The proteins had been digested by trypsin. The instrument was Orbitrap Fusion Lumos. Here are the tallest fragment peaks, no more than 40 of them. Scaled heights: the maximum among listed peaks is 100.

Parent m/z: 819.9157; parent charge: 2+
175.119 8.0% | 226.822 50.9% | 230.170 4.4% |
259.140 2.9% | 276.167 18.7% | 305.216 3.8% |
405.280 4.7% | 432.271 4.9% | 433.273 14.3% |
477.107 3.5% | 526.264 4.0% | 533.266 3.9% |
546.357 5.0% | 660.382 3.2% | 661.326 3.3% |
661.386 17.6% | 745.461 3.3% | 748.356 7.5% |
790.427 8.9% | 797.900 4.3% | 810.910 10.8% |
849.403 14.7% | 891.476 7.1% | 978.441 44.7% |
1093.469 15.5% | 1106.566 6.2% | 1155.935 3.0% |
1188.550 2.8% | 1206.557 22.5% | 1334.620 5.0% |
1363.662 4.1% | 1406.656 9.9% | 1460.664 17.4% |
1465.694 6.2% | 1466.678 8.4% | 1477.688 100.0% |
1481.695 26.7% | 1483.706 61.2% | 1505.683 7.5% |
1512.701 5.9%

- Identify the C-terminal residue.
  Arginine (R).

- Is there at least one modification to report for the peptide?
  Yes. Reportable: a TMTpro tag on the N-terminus.

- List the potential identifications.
  [TMTpro]-QLDETSQQETR (confident, 99%)

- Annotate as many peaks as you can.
  175.119 (y1+) | 259.140 (y2-NH3+) | 276.167 (y2+) | 305.216 (cleaved tag) | 405.280 (a1+) | 433.273 (b1+) | 533.266 (y4+) | 546.357 (b2+) | 661.326 (y5+) | 661.386 (b3+) | 748.356 (y6+) | 790.427 (b4+) | 810.910 (precursor-H2O++) | 849.403 (y7+) | 891.476 (b5+) | 978.441 (y8+) | 1093.469 (y9+) | 1106.566 (b7+) | 1188.550 (y10-H2O+) | 1206.557 (y10+) | 1363.662 (b9+)

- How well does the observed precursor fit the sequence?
  Since the calculated m/z is 819.9163, the error works out to -0.8 ppm.